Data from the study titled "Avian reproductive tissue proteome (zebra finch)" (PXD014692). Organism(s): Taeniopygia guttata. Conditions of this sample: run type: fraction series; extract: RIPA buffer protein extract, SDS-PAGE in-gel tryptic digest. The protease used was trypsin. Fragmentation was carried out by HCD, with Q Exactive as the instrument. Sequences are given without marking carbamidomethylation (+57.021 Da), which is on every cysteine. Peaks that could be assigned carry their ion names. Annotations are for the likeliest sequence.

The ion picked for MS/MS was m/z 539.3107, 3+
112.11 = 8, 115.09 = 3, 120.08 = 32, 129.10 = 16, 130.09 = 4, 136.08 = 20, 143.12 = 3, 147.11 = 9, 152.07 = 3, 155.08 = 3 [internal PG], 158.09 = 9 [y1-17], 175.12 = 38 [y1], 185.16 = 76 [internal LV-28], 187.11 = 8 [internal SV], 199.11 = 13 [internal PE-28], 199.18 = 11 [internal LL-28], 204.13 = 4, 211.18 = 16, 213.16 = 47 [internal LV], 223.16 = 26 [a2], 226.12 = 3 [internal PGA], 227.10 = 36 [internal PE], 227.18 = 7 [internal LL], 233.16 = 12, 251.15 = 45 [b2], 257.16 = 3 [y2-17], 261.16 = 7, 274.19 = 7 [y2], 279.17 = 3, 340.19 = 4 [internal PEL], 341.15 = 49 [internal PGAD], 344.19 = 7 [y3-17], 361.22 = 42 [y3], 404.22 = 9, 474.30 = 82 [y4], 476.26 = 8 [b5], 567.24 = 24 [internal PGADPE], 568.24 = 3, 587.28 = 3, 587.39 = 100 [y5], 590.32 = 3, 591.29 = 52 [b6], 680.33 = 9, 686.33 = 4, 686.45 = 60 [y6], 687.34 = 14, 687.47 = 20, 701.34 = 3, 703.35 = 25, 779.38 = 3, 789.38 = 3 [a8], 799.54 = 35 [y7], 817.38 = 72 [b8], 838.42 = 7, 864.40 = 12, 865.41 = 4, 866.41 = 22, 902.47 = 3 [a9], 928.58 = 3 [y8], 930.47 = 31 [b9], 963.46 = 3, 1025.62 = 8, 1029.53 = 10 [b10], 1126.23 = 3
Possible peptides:
* HLPGADPELVLLSVR 0.99
PTMs: none
Theoretical neutral mass: 1614.9093 Da
Error: +0.6 ppm
Share of listed intensity explained: 76%
Bond coverage: 11 of 14
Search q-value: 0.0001
Species: Taeniopygia guttata
Measured neutral mass: 1614.910 Da